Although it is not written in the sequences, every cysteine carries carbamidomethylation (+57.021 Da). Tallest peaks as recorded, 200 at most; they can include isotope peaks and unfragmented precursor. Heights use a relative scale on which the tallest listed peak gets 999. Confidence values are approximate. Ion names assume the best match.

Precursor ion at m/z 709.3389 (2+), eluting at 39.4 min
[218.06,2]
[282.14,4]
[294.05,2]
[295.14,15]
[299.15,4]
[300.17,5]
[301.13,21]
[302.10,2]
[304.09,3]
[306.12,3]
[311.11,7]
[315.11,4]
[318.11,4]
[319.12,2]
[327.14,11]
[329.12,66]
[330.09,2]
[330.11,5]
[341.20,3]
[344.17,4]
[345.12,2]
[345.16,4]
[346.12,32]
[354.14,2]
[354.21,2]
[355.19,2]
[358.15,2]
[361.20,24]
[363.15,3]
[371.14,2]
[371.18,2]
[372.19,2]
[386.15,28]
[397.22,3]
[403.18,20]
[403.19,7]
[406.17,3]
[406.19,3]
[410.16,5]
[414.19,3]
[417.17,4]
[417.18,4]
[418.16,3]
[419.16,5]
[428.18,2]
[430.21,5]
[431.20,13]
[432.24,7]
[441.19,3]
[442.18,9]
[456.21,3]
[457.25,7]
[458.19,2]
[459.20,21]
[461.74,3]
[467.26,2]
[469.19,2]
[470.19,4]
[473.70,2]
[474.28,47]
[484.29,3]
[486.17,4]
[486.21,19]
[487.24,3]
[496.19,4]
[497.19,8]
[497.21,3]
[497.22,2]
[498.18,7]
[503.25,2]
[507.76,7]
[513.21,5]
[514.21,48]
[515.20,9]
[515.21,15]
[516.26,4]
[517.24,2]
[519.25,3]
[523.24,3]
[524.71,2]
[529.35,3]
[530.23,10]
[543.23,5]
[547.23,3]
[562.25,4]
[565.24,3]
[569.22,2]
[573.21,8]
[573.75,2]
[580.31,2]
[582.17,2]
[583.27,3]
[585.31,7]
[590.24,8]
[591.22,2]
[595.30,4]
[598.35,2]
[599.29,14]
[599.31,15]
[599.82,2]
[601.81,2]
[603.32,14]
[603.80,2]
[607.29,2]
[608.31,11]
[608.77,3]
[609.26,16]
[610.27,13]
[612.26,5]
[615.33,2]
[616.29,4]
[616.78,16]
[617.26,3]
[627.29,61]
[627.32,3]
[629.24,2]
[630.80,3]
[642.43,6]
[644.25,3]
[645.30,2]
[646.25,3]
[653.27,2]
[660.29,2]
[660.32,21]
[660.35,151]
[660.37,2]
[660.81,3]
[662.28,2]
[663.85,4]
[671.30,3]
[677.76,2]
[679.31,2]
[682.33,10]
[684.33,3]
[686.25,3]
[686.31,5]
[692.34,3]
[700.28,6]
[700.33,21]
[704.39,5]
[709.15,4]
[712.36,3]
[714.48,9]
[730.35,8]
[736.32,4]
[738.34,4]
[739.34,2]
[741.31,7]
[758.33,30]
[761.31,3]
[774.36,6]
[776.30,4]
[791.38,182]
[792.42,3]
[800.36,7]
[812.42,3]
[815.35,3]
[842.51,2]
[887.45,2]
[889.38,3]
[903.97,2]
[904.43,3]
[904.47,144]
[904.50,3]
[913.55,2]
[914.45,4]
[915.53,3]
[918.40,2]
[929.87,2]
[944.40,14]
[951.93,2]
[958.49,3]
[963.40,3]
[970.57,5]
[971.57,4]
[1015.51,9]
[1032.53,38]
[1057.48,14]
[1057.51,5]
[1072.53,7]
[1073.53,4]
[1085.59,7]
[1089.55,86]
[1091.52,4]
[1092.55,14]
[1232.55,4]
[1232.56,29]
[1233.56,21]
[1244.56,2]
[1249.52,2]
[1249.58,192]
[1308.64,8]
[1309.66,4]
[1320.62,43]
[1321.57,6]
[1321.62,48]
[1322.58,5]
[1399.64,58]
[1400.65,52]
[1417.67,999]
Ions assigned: 361.20 [y2], 474.28 [y3], 603.32 [y4], 660.35 [y5], 791.38 [y6], 904.47 [y7], 1032.53 [y8], 1089.55 [y9], 1249.58 [y10], 1320.62 [y11], 329.12 [b3], 386.15 [b4], 514.21 [b5], 627.29 [b6], 758.33 [b7], 815.35 [b8], 944.40 [b9], 1057.48 [b10], 344.17 [y2-17], 457.25 [y3-17], 585.31 [y4-18], 774.36 [y6-17], 887.45 [y7-17], 1015.51 [y8-17], 507.76 [y8-18^2], 1072.53 [y9-17], 1232.56 [y10-17], 616.29 [y10-18^2], 616.78 [y10-17^2], 311.11 [b3-18], 496.19 [b5-18], 741.31 [b7-17], 301.13 [a3], 486.21 [a5], 700.33 [parent-18^2], 1417.67 [parent], 218.06 [internal-CG], 300.17 [internal-LW], 318.11 [internal-MGE], 346.12 [internal-CGQ], 459.20 [internal-CGQL], 515.21 [b5 13C], 1073.53 [y9-17 13C], 1233.56 [y10-17 13C], 1321.62 [y11 13C]
Interpretation: PACGQLMGELWR 0.99
Chemical formula: C61H96N18O17S2; Monoisotopic mass: 1416.6642 Da; Precursor mass error: -0.7 ppm; Bonds covered: 10 of 11; Protein's organism: Caulobacter vibrioides

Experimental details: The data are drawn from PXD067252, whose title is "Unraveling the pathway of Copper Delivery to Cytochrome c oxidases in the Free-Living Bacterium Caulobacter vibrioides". The sample was prepared from Caulobacter vibrioides NA1000. Conditions of this sample: strain: NA1000; material: whole cells. Protease used: trypsin. Recorded on timsTOF Pro.